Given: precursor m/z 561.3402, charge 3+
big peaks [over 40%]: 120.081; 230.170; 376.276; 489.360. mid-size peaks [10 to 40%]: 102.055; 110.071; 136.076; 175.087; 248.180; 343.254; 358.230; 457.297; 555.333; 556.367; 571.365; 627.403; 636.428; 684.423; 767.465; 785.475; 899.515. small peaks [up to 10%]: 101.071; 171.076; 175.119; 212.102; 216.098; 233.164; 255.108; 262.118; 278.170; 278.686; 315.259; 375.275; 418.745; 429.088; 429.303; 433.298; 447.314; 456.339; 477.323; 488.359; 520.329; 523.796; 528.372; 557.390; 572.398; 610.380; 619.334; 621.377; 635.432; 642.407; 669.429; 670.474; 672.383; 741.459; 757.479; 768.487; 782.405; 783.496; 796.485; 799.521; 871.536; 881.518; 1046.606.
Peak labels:
y1 376.276
F immonium 120.081
y2 489.360
whole tag 230.170
b3 556.367
y3 636.428
b2 457.297
b7 899.515
b4 627.403
b5 684.423
b6 785.475
b1 358.230
p-H2O+++ 555.333
b6-H2O 767.465
y4 783.496
a6 757.479
b4-NH3 610.380
int NF 262.118
int TN 216.098
a2 429.303
a3 528.372
Q immonium 101.071
ID: [TMT6plex]-QVVAGTNFFIK[TMT6plex]
Certainty: 99%
Molecular formula: C74[13C]8H130N16[15N]2O19
Theoretical neutral mass: 1680.9969 Da
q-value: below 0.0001
Protein match: Cystatin-B (Cstb, P01041)
Residues: 46-56
Residues the ladder does not order: none

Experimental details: Organism of origin: Rattus norvegicus. The sample: strain: INS-1E; material: cell lysate; medium: Krebs-Ringer bicarbonate HEPES buffer; multiplexed conditions: high glucose 16.7 mM and low glucose 2.5 mM at 5, 30 and 60 min. enzyme=trypsin. Analysis was carried out on LTQ Orbitrap Elite.